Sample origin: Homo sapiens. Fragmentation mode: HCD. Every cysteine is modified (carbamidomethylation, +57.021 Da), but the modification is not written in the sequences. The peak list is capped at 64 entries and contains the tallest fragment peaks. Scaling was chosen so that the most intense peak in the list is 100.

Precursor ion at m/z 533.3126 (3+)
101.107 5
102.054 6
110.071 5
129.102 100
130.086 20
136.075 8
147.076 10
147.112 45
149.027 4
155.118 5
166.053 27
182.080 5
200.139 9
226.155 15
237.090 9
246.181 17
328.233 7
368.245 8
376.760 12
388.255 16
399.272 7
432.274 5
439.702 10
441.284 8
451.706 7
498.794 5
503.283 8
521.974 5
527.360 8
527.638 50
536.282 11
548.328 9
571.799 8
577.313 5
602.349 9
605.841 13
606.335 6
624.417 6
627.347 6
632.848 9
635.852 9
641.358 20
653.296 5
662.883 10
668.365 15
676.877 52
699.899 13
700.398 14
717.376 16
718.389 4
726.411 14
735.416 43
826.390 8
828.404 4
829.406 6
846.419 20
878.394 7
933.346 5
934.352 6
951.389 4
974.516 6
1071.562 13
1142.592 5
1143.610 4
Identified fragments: 101.107 = a1, 102.054 = imm(E), 129.102 = y1-H2O, 130.086 = y1-NH3, 147.112 = y1, 200.139 = b2, 226.155 = internal PK, 246.181 = y2, 328.233 = b3, 368.245 = b7-NH3++, 376.760 = b7++, 388.255 = y4, 399.272 = internal AKKA, 432.274 = b8-H2O++, 441.284 = b8++, 498.794 = b9++, 503.283 = y5, 527.360 = b5, 527.638 = prec-NH3+++, 536.282 = y10++, 548.328 = b10++, 571.799 = y11++, 602.349 = y6, 605.841 = b11++, 624.417 = b6, 632.848 = b12-NH3++, 635.852 = y12++, 641.358 = b12++, 668.365 = b13-NH3++, 676.877 = b13++, 699.899 = y13++, 700.398 = y13++ isotope, 717.376 = y7, 726.411 = b14++, 735.416 = y14++, 828.404 = y8-H2O, 846.419 = y8, 974.516 = y9, 1071.562 = y10, 1142.592 = y11
Proposed peptide: KAKKAPKEDVDAAVK
How sure: secure, 99%
Formula: C70H124N20O22
Intensity explained: 79%
Source protein: Bifunctional glutamate/proline--tRNA ligase (EPRS1, P07814)
Position in protein: 768-782
Measured neutral mass: 1596.916 Da
Order taken from the database: none